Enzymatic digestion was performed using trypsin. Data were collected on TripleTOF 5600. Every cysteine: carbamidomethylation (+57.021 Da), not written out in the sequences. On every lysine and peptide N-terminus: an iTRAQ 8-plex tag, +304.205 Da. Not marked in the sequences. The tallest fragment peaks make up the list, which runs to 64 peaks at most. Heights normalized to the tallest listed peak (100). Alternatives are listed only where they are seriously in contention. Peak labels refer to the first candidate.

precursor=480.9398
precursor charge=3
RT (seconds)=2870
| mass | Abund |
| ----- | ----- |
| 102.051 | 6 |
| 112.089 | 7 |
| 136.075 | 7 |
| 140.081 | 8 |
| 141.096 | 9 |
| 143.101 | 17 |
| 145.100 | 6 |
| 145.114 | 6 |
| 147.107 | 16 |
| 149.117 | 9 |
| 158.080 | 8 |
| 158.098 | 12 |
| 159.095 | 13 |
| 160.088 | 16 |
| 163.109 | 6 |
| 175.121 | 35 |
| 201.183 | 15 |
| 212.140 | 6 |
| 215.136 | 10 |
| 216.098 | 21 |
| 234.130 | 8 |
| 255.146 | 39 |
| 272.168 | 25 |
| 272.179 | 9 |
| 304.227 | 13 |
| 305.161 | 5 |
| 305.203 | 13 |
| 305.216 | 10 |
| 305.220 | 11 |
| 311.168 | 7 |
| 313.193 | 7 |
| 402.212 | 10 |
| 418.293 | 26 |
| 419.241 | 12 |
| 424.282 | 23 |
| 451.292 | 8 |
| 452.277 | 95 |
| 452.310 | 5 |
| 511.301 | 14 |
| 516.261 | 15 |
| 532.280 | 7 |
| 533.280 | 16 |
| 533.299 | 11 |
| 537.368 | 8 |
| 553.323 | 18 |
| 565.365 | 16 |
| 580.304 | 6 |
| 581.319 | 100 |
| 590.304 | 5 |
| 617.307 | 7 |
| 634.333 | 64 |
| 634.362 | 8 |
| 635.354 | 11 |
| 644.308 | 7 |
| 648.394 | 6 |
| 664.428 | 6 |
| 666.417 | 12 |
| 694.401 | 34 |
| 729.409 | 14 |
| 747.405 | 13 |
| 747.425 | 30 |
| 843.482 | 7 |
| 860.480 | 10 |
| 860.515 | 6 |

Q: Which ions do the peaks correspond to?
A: 175.121 -> y1 +R, 272.168 -> y2 +P, 419.241 -> y3 +F, 533.280 -> y4 +N, 634.333 -> y5 +T, 747.405 -> y6 +L, 860.515 -> y7 +L, 452.277 -> b1 +F, 581.319 -> b2 +E, 694.401 -> b3 +L, 255.146 -> y2-17, 402.212 -> y3-17, 516.261 -> y4-17, 617.307 -> y5-17, 729.409 -> y6-18, 843.482 -> y7-17, 424.282 -> a1, 553.323 -> a2, 666.417 -> a3, 215.136 -> int(LT), 216.098 -> int(TN)

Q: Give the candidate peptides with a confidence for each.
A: FELLTNFPR, high

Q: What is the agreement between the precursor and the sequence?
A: We calculate m/z 480.9433, so the error is -7.2 ppm.

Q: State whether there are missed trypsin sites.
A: Zero.